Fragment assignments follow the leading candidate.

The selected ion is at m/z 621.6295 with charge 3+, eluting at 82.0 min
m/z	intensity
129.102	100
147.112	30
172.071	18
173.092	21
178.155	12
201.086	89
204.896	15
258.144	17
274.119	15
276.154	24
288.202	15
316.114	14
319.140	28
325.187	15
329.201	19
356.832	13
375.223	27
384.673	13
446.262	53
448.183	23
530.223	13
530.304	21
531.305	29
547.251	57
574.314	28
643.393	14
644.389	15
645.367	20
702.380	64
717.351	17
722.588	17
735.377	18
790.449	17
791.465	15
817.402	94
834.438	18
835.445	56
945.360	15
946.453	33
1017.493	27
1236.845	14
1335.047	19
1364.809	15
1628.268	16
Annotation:
- 129.102: y1-H2O
- 147.112: y1
- 172.071: b2
- 173.092: internal AE-CO
- 201.086: internal AE
- 258.144: y2-H2O
- 276.154: y2
- 316.114: internal AEN[+0.9840]
- 319.140: b3
- 375.223: y3
- 446.262: y4
- 448.183: b4
- 530.223: b5-NH3
- 547.251: b5
- 574.314: y5
- 645.367: y6
- 702.380: y7
- 717.351: b7
- 817.402: y8
- 946.453: y9
- 1017.493: y10
Proposed sequence: NGFEVVAEAEN[+0.9840]GAQAVEK (confidence 0.99)
Molecular formula: C79H123N21O31; Mass error: -1.5 ppm; Share of listed intensity explained: 66%; Cleavages seen: 15 of 17; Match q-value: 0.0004; Species: Bacillus subtilis; Precursor neutral mass: 1861.867 Da; Residues the ladder does not order: N1-G2, V6-A7

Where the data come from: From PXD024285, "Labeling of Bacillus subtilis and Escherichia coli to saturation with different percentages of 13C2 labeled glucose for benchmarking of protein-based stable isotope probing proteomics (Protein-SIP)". Organisms in this study: Escherichia coli and Bacillus subtilis subsp. subtilis 6051-HGW. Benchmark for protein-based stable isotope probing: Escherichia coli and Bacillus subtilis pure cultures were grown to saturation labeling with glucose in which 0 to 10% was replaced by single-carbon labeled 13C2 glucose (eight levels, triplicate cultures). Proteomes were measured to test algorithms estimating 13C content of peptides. Conditions of this sample: strain: ATCC 6051; material: cells; medium: Bacillus minimal medium with glucose; treatment: glucose-2-13C labeling; dose: 0% 13C2 glucose (natural abundance). The digestion used trypsin. The spectra come from Q Exactive Plus, and fragmentation was by HCD.